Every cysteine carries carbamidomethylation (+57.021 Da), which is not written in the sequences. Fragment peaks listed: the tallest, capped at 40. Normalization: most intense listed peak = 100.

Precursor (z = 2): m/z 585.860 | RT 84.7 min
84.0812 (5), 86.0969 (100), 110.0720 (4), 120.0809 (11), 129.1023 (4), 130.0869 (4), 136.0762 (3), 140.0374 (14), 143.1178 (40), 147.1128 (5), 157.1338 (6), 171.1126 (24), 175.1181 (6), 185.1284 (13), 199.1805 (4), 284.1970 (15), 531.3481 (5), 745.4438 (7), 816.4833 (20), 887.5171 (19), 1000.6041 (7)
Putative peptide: GILAAVDGTLLK (prob. 0.99)
Modified residues: none
Intensity explained: 87%
Backbone bonds with an ion: 6 of 11
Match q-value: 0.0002
Residues whose order the peaks leave open: G1-I2, V6-D7, G8-L11
Ion assignments:
86.0969: imm L/I
143.1178: a2
171.1126: b2
816.4833: y8
887.5171: y9
284.1970: b3
185.1284: internal LA
1000.6041: y10
745.4438: y7
157.1338: internal LA-CO
147.1128: y1
84.0812: imm K-NH3
531.3481: y5
129.1023: y1-H2O
130.0869: y1-NH3

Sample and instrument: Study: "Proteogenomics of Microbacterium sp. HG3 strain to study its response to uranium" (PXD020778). Sample origin: Microbacterium sp. Experimental condition: strain: HG3. The protease used was trypsin. The data come from Q Exactive HF.